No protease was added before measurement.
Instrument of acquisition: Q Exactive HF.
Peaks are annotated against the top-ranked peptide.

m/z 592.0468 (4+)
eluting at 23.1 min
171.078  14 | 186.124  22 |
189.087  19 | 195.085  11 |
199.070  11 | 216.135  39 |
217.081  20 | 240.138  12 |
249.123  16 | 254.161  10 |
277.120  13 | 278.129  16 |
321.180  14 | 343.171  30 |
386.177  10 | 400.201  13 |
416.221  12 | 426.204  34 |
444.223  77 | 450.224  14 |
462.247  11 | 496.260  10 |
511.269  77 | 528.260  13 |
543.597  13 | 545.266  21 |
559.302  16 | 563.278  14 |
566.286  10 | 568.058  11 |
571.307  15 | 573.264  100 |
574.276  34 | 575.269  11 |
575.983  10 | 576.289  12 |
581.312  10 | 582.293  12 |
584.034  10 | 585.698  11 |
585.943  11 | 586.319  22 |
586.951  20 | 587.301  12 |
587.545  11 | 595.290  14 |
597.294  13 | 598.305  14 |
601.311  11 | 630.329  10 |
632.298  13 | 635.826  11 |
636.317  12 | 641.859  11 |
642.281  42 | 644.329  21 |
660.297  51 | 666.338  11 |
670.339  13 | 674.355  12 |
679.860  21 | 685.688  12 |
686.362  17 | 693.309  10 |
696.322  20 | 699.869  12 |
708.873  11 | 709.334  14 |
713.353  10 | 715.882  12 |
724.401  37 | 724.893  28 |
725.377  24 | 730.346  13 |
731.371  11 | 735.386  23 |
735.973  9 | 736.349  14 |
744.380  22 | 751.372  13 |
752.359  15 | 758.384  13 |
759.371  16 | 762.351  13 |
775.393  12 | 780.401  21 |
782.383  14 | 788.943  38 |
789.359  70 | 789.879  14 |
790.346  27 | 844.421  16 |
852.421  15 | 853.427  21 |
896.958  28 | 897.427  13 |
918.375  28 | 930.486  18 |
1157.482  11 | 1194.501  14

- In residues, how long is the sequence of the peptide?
  Residue count: 20.

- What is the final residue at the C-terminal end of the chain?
  A (alanine).

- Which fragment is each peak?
  573.264 b5, 444.223 b4, 789.359 b7, 660.297 b6, 642.281 b6-H2O, 788.943 y13 2+, 724.401 y12 2+, 426.204 b4-H2O, 574.276 b5 M+1, 343.171 b3, 724.893 y12 2+ M+1, 896.958 y15 2+, 918.375 b8, 545.266 a5, 853.427 y14 2+, 780.401 y13-NH3 2+, 217.081 internal-ES, 189.087 internal-ES-CO, 930.486 y8, 844.421 y14-H2O 2+, 759.371 b19 3+, 278.129 b5-H2O 2+, 249.123 internal-EF-CO, 598.305 y15 3+, 709.334 b12-H2O 2+, 782.383 b13 2+, 1194.501 b10, 277.120 internal-EF, 528.260 y5-H2O, 632.298 a6, 715.882 y12-NH3 2+, 416.221 a4, 674.355 y6, 199.070 internal-ES-H2O, 641.859 y11-H2O 2+, 587.545 parent-H2O 4+, 386.177 b7-H2O 2+

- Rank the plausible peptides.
  RGETESEEFEKLKQKQQEAA
Confidence: 0.99
Runners-up: none in contention

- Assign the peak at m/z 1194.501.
  The ion at m/z 1194.501 is b10, corresponding to the first 10 residues (RGETESEEFE), charge 1+.